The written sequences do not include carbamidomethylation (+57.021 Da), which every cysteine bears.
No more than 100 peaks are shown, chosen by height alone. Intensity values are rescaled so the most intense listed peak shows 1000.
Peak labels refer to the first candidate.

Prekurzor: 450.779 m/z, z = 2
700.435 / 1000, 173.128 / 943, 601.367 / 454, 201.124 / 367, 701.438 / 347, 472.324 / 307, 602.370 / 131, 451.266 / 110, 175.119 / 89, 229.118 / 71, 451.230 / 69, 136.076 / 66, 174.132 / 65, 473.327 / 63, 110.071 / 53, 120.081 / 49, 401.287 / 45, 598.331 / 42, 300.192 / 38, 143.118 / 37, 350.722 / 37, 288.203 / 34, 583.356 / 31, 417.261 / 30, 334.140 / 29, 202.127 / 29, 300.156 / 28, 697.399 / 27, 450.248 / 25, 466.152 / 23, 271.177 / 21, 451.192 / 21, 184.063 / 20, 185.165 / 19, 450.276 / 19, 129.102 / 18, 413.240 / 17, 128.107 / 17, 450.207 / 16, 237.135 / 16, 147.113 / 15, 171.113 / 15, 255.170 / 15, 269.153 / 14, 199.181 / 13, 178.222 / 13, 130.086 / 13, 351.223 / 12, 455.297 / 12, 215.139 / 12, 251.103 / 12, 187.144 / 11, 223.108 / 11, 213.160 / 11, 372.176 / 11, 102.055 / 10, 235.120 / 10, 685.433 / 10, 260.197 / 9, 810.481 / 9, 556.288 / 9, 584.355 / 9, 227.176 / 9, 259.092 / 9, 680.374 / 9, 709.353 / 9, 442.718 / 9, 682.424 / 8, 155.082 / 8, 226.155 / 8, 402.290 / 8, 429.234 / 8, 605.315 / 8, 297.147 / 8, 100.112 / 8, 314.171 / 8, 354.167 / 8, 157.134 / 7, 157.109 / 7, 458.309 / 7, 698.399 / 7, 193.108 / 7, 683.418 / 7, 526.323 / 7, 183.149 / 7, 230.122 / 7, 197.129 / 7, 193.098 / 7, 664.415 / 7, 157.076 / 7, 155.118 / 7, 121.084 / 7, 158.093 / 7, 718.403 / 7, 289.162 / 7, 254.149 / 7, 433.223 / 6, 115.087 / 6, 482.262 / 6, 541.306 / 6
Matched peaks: y1 +R (175.119) | y2 +L (288.203) | y3 +L (401.287) | y4 +A (472.324) | y5 +E (601.367) | y6 +V (700.435) | y6^2 (350.722) | b2 +SI (201.124) | b3 +V (300.192) | b4 +E (429.234) | y1-18 (157.109) | y1-17 (158.093) | y2-17 (271.177) | y4-17 (455.297) | y5-18 (583.356) | y6-18 (682.424) | b5-18 (482.262) | a2 (173.128) | internal IV-28 (185.165) | internal LL-28 (199.181) | internal IV (213.160) | internal LL (227.176) | internal VE (229.118) | internal VEA (300.156) | internal EAL (314.171) | internal IVEA (413.240) | E immonium (102.055) | a2+i (174.132) | b2+i (202.127) | internal VE+i (230.122) | y6^2+i (351.223) | y3+i (402.290) | y4+i (473.327) | y5-18+i (584.355) | y5+i (602.370) | y6+i (701.438)
Proposed sequence: SIVEALLR (confidence 99%)
Mods: none
Formula: C40H73N11O12
Cleavages seen: 6 of 7
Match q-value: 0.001
Protein: Mesoderm-specific transcript homolog protein (MEST, Q5EB52)
Location: 125-132
Organism: Homo sapiens
Precursor neutral mass: 899.543 Da
Order not fixed by the main ion series: S1-I2

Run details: Sample from Homo sapiens. The protein sample was treated with trypsin for digestion. Tandem mass spectra were obtained on Orbitrap Fusion Lumos by means of HCD fragmentation.